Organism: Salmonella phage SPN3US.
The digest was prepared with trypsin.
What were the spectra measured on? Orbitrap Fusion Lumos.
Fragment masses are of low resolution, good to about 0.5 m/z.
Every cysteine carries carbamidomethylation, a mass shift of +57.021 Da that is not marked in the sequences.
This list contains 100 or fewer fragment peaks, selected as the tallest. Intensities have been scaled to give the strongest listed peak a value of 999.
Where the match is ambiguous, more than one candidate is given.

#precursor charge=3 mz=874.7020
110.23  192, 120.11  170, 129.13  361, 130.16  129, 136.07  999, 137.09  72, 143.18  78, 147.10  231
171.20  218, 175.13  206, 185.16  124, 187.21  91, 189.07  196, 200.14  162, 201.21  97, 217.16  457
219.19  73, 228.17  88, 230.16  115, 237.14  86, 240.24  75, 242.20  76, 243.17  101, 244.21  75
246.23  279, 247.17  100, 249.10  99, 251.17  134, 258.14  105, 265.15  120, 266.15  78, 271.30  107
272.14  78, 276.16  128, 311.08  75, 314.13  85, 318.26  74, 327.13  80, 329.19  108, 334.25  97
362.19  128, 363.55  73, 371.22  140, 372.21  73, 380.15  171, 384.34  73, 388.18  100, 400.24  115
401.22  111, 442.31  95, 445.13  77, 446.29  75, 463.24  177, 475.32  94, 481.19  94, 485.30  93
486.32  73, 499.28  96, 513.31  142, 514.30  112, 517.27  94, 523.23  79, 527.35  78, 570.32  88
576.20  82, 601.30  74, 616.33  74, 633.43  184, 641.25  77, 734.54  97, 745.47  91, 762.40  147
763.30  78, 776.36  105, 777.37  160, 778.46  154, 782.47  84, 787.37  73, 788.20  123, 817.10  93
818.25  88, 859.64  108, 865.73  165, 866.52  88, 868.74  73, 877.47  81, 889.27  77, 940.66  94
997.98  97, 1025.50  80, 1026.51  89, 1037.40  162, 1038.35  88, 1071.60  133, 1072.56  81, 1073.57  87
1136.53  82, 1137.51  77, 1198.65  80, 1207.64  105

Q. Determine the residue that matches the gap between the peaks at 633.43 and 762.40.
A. gap=128.97; residue=glutamate (E); residue mass=129.04

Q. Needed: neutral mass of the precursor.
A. The neutral mass is 2621.084 Da, from (m/z − 1.00728) × 3.

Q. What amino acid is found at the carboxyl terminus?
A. Lysine [K].

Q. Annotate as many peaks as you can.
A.
  147.10 y1 +K
  246.23 y2 +V
  475.32 y4 +ND
  633.43 y6 +GT
  762.40 y7 +E
  877.47 y8 +D
  1037.40 y9 +C
  1207.64 y11 +GI
  940.66 y17^2
  997.98 y18^2 +D
  1071.60 y19^2 +F
  217.16 b2 +TD
  380.15 b3 +Y
  481.19 b4 +T
  129.13 y1-18
  228.17 y2-18
  616.33 y6-17
  362.19 b3-18
  463.24 b4-18
  189.07 a2
  868.74 prec-18^3
  110.23 immonium H
  120.11 immonium F
  136.07 immonium Y
  763.30 y7+i
  1038.35 y9+i

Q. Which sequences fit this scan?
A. TDYTFDTTDHAFGICDEGTNDVK, confident

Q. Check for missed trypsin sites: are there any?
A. No missed cleavages.

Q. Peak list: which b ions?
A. b2, b3 and b4.

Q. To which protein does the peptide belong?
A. Uncharacterized protein (SPN3US_0137, G5DEN0), residues 33 to 55.